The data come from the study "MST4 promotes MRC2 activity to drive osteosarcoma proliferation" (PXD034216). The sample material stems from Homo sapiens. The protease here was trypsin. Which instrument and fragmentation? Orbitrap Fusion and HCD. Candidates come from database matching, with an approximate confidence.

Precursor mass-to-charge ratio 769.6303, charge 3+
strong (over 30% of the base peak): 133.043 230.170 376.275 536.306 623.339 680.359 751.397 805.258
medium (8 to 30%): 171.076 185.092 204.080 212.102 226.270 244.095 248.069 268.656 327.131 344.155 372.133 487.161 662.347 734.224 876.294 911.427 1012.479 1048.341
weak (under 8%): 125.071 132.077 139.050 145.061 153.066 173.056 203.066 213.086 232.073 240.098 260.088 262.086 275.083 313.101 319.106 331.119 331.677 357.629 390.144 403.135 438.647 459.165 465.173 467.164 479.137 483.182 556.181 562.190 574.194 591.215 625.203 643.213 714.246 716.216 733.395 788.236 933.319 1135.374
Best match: DPNC(cam)SC(cam)AAGDSC(cam)TC(cam)AGSC(cam)K(tmt) (very strong, 99%)
Modifications: carbamidomethylation on C4, carbamidomethylation on C6, carbamidomethylation on C12, carbamidomethylation on C14, carbamidomethylation on C18 and a TMT 6/10/11-plex tag on K19
Calculated mass: 2305.8693 Da
Intensity explained: 84%
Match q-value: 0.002
Taxon: Homo sapiens
Residues whose order the peaks leave open: D1-P2
Ions assigned:
376.275,y1
536.306,y2
268.656,y2++
623.339,y3
680.359,y4
751.397,y5
911.427,y6
1012.479,y7
213.086,b2
327.131,b3
487.161,b4
574.194,b5
734.224,b6
805.258,b7
876.294,b8
933.319,b9
1048.341,b10
1135.374,b11
662.347,y4-H2O
331.677,y4-H2O++
556.181,b5-H2O
716.216,b6-H2O
788.236,b7-NH3
185.092,a2
459.165,a4
145.061,int GS
173.056,int GD
203.066,int DS
204.080,int C(cam)A-CO
212.102,int PN
232.073,int C(cam)A
248.069,int C(cam)S
260.088,int GDS
262.086,int C(cam)T
275.083,int NC(cam)
319.106,int SC(cam)A
372.133,int PNC(cam)
390.144,int SC(cam)AA
479.137,int C(cam)SC(cam)A
133.043,imm(C(cam))
230.170,tag ion